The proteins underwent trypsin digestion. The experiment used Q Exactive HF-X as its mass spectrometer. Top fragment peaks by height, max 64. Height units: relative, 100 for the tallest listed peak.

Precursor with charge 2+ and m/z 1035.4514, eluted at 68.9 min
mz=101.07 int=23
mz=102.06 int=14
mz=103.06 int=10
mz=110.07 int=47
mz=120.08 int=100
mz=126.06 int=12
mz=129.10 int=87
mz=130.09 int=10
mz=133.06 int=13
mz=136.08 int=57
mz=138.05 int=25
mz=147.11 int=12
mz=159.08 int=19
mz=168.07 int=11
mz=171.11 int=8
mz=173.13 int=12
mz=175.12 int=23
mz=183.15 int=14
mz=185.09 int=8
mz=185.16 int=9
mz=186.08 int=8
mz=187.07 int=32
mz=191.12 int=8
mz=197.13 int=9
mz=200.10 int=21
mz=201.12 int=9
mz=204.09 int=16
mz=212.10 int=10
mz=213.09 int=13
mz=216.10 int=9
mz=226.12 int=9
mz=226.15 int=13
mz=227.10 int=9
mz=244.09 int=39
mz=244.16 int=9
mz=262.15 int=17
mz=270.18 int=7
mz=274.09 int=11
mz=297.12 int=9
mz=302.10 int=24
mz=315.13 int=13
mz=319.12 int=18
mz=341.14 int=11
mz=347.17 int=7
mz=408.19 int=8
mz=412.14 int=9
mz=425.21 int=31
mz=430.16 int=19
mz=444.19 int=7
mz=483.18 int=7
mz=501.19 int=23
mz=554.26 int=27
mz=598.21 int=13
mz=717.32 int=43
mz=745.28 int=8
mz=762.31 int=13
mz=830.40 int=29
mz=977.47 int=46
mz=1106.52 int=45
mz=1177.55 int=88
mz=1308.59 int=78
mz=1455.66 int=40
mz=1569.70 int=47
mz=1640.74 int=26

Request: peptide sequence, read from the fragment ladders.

The precursor at m/z 1035.4514 with charge 2+ has a neutral mass of 2068.888 Da.

y series, read from the C-terminus, beginning at water plus a proton (19.018):
y1 175.12: +156.10 = R
y2 262.15: +87.03 = S
y3 425.21: +163.06 = Y
y4 554.26: +129.05 = E
y5 717.32: +163.06 = Y
y6 830.40: +113.08 = L/I
y7 977.47: +147.07 = F
y8 1106.52: +129.05 = E
y9 1177.55: +71.03 = A
y10 1308.59: +131.04 = M
y11 1455.66: +147.07 = F
y12 1569.70: +114.04 = N
y13 1640.74: +71.04 = A
Subtracting the last y ion from MH+: 429.16 = residues left unassigned

b ions: N-terminus first, starting mass one proton (1.007):
b? 187.07: +186.06 = possibly W, or A + D, or E + G (order not shown)
b? 302.10: +115.03 = D
b? 430.16: +128.06 = Q
b? 501.19: +71.03 = A
b? 762.31: +261.12 = possibly F + N (order not shown)

Combined: [186.06 Da]DQANFMAEFLYEYSR. These steps give only the mass of each gap. Leu and Ile weigh the same, so both are written L.

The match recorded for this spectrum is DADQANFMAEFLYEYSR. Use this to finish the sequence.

The gap of 186.06 is DA, calculated 186.064.
The whole peptide comes to 2068.884 Da, against 2068.888 measured.

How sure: high, 99%
What each peak is: 120.08 imm. F | 1177.55 y9 | 1308.59 y10 | 136.08 imm. Y | 1569.70 y12 | 977.47 y7 | 1106.52 y8 | 717.32 y5 | 1455.66 y11 | 244.09 internal DQ | 187.07 b2 | 425.21 y3 | 830.40 y6 | 554.26 y4 | 1640.74 y13 | 302.10 b3 | 501.19 b5 | 101.07 imm. Q | 175.12 y1 | 200.10 internal QA | 159.08 a2 | 430.16 b4 | 262.15 y2 | 102.06 imm. E | 762.31 b7 | 598.21 b6-NH3 | 315.13 internal ADQ | 412.14 b4-H2O | 216.10 internal DQ-CO | 408.19 y3-NH3 | 745.28 b7-NH3 | 483.18 b5-H2O